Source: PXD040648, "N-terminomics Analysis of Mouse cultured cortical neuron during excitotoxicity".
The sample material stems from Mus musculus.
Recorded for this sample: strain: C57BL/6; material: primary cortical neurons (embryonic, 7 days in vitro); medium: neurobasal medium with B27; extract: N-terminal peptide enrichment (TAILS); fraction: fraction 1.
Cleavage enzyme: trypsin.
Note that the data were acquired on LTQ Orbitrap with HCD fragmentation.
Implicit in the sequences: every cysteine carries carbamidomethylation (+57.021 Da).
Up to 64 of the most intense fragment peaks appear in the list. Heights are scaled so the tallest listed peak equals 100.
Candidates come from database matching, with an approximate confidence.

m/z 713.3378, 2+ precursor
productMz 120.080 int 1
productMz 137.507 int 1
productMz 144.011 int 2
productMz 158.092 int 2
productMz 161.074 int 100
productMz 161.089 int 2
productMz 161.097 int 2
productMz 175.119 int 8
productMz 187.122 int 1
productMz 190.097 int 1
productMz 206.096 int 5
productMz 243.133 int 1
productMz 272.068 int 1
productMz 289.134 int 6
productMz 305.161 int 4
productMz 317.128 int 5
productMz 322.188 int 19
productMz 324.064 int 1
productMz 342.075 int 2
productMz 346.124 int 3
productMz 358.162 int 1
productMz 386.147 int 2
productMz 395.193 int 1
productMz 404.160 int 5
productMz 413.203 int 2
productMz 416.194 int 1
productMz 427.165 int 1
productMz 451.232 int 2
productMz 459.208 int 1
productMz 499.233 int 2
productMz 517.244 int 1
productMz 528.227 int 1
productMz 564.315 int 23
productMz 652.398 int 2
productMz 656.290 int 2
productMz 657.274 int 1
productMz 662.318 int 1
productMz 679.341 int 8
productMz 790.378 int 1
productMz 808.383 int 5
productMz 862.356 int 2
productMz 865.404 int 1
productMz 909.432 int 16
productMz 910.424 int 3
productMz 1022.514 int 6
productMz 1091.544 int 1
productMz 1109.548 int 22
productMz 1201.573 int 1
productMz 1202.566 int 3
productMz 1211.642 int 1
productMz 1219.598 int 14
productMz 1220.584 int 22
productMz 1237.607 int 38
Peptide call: [Dimethyl]-CQSLTEDLEFR
Estimated confidence: 0.90
Molecular formula: C60H96N16O22S; Calculated mass: 1424.6606 Da; Mass error: +0.3 ppm; Bonds covered: 10 of 10; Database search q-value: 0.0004; Observed mass: 1424.661 Da
Ion assignments:
* 175.12 = y1+
* 322.19 = y2+
* 451.23 = y3+
* 564.32 = y4+
* 679.34 = y5+
* 808.38 = y6+
* 909.43 = y7+
* 1022.51 = y8+
* 1109.55 = y9+
* 1237.61 = y10+
* 317.13 = b2+
* 404.16 = b3+
* 517.24 = b4+
* 862.36 = b7+
* 158.09 = y1-NH3+
* 305.16 = y2-NH3+
* 662.32 = y5-NH3+
* 790.38 = y6-H2O+
* 1091.54 = y9-H2O+
* 1219.60 = y10-H2O+
* 1220.58 = y10-NH3+
* 386.15 = b3-H2O+
* 499.23 = b4-H2O+
* 161.07 = a1+
* 289.13 = a2+
* 243.13 = int(LE)
* 346.12 = int(TED)
* 358.16 = int(EDL)
* 459.21 = int(LTED)
* 120.08 = imm F